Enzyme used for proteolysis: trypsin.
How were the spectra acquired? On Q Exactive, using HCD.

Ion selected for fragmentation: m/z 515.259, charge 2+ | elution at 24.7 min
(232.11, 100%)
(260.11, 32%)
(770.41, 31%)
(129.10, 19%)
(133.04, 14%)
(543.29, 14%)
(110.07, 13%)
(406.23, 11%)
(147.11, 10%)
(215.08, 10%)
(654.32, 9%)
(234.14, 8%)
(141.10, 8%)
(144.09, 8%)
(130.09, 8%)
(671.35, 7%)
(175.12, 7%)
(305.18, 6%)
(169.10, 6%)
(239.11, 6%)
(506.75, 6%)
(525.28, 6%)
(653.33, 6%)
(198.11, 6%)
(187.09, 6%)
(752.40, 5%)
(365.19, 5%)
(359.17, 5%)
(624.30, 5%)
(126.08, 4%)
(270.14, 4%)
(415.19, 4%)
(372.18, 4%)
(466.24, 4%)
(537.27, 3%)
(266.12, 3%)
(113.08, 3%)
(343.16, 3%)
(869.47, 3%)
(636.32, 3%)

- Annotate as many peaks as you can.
  147.11 -> y1 +K; 234.14 -> y2 +S; 305.18 -> y3 +A; 406.23 -> y4 +T; 543.29 -> y5 +H; 671.35 -> y6 +Q; 770.41 -> y7 +V; 869.47 -> y8 +V; 260.11 -> b2 +C(+57.02)V; 359.17 -> b3 +V; 129.10 -> y1-H2O; 130.09 -> y1-NH3; 525.28 -> y5-H2O; 653.33 -> y6-H2O; 654.32 -> y6-NH3; 752.40 -> y7-H2O; 133.04 -> a1; 232.11 -> a2; 239.11 -> int(HT); 266.12 -> int(QH); 365.19 -> int(VQH); 466.24 -> int(VQHT); 110.07 -> immonium H

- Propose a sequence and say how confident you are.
  * C(+57.02)VVQHTASK - 99%

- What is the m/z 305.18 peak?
  m/z 305.18, ion y3, the last 3 residues (ASK), charge 1+.